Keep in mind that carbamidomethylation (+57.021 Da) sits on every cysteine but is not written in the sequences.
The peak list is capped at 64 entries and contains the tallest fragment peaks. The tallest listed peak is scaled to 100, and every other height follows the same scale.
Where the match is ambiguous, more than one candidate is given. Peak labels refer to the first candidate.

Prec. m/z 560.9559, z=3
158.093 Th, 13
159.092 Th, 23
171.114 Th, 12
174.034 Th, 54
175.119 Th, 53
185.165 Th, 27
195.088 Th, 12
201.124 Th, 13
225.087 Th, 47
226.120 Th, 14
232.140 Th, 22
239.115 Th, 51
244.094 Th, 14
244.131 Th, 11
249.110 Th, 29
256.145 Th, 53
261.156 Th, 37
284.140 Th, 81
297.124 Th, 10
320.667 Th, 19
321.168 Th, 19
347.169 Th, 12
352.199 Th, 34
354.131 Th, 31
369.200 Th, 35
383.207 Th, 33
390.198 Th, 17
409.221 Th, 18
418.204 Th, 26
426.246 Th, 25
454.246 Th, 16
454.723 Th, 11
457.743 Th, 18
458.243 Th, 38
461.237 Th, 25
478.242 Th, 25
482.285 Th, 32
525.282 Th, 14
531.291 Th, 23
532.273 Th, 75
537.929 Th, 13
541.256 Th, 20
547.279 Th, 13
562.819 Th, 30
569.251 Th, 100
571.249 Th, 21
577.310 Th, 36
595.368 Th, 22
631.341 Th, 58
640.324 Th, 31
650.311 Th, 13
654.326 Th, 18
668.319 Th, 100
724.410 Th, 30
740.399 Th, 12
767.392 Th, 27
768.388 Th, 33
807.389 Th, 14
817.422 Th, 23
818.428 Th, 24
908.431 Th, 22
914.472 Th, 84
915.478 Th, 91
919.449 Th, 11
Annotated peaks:
261.16  y2 +NK
390.20  y3 +E
461.24  y4 +A
532.27  y5 +A
631.34  y6 +V
817.42  y7 +W
914.47  y8 +P
457.74  y8++
239.12  b2 +TH
352.20  b3 +L
409.22  b4 +G
569.25  b5 +C
668.32  b6 +V
767.39  b7 +V
244.13  y2-NH3
650.31  b6-H2O
541.26  a5
640.32  a6
383.21  internal VPW
454.25  internal PWVA
525.28  internal PWVAA
654.33  internal PWVAAE
159.09  W immonium
915.48  y8 isotope
Proposed sequence: THLGCVVPWVAAENK, 0.99
Modifications: only the fixed ones
Molecular formula: C75H117N21O21S
Calculated monoisotopic mass: 1679.8454 Da
Share of listed intensity explained: 48%
From protein: Cytochrome b6-f complex iron-sulfur subunit, chloroplastic (petC, P49728)
Position in protein: 135-149
Taxon: Chlamydomonas reinhardtii
Specificity: one end was not made by the enzyme

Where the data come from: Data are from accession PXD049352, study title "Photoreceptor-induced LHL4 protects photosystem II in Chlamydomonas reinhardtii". Material from Chlamydomonas reinhardtii was analysed. The sample was digested using trypsin. Spectra from Orbitrap Exploris 480.